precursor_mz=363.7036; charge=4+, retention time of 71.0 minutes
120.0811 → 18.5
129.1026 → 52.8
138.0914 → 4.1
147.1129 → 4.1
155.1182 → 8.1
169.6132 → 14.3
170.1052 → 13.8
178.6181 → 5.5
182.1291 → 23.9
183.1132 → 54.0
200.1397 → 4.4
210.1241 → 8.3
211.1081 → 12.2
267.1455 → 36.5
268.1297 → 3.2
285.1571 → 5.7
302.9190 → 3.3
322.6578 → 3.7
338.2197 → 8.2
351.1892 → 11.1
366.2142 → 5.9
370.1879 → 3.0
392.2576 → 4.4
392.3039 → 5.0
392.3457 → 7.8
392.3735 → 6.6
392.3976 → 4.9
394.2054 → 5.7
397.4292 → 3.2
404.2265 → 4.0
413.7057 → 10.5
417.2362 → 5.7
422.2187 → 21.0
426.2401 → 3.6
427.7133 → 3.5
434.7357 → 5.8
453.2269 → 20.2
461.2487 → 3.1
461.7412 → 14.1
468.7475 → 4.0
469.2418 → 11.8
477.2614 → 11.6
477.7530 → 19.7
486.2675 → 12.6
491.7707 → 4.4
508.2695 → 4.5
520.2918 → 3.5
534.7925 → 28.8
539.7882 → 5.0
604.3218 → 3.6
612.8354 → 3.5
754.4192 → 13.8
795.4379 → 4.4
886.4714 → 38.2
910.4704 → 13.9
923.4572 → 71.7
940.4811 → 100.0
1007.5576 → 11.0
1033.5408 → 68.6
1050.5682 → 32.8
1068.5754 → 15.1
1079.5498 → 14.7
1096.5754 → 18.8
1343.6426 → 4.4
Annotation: no ion series assigned
Sequence: no confident match

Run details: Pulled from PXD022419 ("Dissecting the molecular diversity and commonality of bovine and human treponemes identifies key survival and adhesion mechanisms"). The sample: organism: Treponema phagedenis; material: cell pellet. Protein cleavage by trypsin. Instrument | Q Exactive.